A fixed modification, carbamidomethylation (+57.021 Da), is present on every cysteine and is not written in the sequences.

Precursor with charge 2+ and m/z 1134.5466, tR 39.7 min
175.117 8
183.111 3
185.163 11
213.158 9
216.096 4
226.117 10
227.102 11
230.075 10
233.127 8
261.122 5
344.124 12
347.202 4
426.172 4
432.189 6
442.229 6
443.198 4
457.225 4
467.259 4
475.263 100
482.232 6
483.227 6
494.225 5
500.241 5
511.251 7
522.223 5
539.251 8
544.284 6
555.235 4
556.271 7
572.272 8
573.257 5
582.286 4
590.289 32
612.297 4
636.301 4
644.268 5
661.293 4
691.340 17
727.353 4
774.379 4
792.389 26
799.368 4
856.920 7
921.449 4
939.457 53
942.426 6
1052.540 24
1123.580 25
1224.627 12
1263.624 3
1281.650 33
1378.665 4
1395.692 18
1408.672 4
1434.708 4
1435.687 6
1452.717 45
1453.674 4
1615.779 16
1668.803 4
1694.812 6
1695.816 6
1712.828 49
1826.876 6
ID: IVNDNPYGNGTAIFTTN[+0.9840]GATAR
Conf.: 99%
Other contenders: none
Modifications: deamidation on N17 | Calculated monoisotopic mass: 2267.0818 Da | Precursor mass error: -1.4 ppm | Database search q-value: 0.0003 | Protein's organism: Mus musculus
Assignments: y5 475.263 | y9 939.457 | y17 1712.828 | y15 1452.717 | y13 1281.650 | y6 590.289 | y8 792.389 | y11 1123.580 | y10 1052.540 | y14 1395.692 | y7 691.340 | y16 1615.779 | y12 1224.627 | internal-NDN 344.124 | a2 185.163 | b2 213.158 | b5-NH3 539.251 | y1 175.117 | internal-PY-CO 233.127 | y17²⁺ 856.920 | b5 556.271 | y17-NH3 1695.816 | b4 442.229 | internal-NPYG 432.189 | y18 1826.876 | y17-H2O 1694.812 | y15-NH3 1435.687 | internal-PY 261.122 | y15-H2O 1434.708 | y8-H2O 774.379 | b7-NH3 799.368 | y9-H2O 921.449 | b6-NH3 636.301 | y3 347.202 | y14-NH3 1378.665

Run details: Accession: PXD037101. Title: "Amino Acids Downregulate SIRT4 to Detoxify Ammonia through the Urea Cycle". Source organism: Mus musculus. Conditions of this sample: material: liver; extract: carbamyl-lysine peptide immunoenrichment. Protease for the digest: trypsin. The mass spectrometer used was Orbitrap Fusion Lumos, with HCD as the fragmentation method.